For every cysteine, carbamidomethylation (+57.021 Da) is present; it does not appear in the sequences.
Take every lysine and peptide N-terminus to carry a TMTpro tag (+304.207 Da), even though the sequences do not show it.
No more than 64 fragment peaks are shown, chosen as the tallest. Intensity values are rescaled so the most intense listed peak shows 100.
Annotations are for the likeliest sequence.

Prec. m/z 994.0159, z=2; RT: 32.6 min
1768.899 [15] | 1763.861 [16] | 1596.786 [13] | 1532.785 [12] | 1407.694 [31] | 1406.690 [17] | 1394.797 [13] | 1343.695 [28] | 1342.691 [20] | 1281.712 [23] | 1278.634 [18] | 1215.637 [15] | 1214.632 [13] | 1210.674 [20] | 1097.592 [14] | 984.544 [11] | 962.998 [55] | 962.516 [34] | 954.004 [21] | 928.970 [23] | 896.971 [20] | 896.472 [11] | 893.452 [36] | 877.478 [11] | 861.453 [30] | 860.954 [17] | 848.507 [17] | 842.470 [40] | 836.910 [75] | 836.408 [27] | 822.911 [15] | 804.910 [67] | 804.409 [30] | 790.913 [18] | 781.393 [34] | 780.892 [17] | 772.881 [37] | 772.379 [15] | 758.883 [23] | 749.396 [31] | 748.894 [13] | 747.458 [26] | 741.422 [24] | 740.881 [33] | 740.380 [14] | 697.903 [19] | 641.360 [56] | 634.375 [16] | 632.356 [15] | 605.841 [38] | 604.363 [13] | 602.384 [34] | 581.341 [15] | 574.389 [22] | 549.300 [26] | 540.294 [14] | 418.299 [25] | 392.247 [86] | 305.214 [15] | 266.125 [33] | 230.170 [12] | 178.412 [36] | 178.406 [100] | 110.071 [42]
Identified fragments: b1 = 392.247; immonium H = 110.071; b3 = 602.384; b10-CH4SO isotope = 1343.695; b12²⁺ = 836.408; a3 = 574.389; b10-CH4SO = 1342.691; b9 = 1278.634; b10 = 1406.690; y5 = 581.341; b11²⁺ = 772.379; intact tag = 305.214; b9-CH4SO isotope = 1215.637; b9-CH4SO = 1214.632; b5 = 877.478; b7-CH4SO = 984.544
Assignment: SPIM[Oxidation]QGNTEQHQLAL, probability 99%
PTMs: oxidation on M4
Calculated monoisotopic mass: 1986.0165 Da
Error: +0.4 ppm
Backbone bonds with an ion: 7 of 14
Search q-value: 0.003
From protein: Cyclin-dependent kinase 9 (CDK9, P50750)
Organism: Homo sapiens
Order not fixed by the main ion series: P2-I3, M4-Q5, G6-E9, L13-L15

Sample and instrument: The sample derives from Homo sapiens. enzyme=trypsin. The measurements used Orbitrap Fusion Lumos as the mass spectrometer and HCD for fragmentation.